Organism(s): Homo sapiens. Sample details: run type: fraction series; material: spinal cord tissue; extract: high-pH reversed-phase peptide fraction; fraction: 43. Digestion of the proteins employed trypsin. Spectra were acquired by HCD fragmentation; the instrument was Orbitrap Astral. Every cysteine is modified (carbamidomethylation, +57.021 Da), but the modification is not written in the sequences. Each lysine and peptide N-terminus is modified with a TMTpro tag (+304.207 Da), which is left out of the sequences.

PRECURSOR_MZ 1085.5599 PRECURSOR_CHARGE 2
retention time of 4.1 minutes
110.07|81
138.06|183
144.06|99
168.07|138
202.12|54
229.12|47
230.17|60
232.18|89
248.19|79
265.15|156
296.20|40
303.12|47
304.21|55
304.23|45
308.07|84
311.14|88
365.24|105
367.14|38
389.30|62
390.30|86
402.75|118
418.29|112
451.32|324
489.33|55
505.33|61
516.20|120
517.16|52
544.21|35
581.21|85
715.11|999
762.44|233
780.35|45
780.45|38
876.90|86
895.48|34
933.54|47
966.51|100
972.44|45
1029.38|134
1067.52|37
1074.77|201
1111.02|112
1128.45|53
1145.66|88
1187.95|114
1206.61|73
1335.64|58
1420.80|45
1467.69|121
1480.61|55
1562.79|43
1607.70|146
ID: LAVDEEENADNNTK - confident
Modified residues: only the fixed ones; Monoisotopic mass: 2169.1047 Da; Mass error: +0.3 ppm; Bond coverage: 7 of 13; Taxon: Homo sapiens; Observed mass: 2169.105 Da; Order not fixed by the main ion series: V3-D4, E5-N8, N11-T13
Fragment matches:
390.30: a1
418.29: b1
451.32: y1
489.33: b2
762.44: y4-H2O
780.45: y4
876.90: y13++
895.48: y5
966.51: y6
1467.69: y10